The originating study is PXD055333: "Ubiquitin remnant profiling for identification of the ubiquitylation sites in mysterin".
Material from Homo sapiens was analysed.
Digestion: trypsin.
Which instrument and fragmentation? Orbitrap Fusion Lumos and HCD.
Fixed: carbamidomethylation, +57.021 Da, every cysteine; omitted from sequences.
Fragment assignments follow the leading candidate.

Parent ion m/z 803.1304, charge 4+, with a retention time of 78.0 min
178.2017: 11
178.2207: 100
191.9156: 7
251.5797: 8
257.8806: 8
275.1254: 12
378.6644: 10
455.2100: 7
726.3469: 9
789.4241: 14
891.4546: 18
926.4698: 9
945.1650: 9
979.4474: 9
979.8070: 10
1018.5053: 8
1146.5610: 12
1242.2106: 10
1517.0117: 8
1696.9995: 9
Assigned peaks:
m/z 789.4241: y6
m/z 926.4698: y7
m/z 891.4546: y14(2+)
m/z 275.1254: b2
m/z 378.6644: b7(2+)
Proposed peptide: HHHTDGAYFGTGFPHMLFMVHPEYRPK
Probability: 0.60
Other contenders: none found
Observed mass: 3208.492 Da